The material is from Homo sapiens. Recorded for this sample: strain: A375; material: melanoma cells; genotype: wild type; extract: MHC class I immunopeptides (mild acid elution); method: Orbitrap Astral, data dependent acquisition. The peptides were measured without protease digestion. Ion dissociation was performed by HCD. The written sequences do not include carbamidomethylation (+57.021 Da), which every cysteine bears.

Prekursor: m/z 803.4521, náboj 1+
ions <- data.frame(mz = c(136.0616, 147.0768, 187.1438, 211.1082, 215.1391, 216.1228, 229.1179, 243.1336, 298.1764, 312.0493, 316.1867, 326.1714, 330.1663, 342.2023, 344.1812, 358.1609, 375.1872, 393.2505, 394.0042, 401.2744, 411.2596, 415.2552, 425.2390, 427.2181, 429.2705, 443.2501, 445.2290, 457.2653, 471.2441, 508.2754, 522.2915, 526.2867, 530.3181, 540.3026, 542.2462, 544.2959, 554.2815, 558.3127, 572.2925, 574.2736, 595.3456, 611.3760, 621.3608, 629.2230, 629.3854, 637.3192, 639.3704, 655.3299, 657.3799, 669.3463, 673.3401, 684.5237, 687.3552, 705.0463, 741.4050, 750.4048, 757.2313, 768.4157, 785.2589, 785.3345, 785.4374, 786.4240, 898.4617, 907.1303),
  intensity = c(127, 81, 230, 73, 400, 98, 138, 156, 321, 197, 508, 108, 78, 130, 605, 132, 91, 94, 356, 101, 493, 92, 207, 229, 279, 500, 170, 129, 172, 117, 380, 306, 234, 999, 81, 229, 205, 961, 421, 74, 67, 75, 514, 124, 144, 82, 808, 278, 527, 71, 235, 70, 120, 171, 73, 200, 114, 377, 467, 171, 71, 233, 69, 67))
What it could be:
1) LTTLEVAG (95%)
Modifications: none | Formula: C35H62N8O13 | Precursor error: +1.5 ppm | Backbone bonds with an ion: 5 of 7 | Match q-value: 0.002 | From protein: Ubiquitin-like FUBI-ribosomal protein eS30 fusion protein (FAU, P62861)
Marked peaks: y2 147.0768, y4 375.1872, b2 215.1391, b3 316.1867, b4 429.2705, b5 558.3127, b6 657.3799, b4-H2O 411.2596, b5-H2O 540.3026, b6-H2O 639.3704, a2 187.1438, a4 401.2744, a5 530.3181, a6 629.3854, precursor-H2O 785.4374, precursor-NH3 786.4240, int. TLE-H2O 326.1714, int. LEV 342.2023, int. TLE 344.1812, int. TLEV 443.2501, int. TTLE 445.2290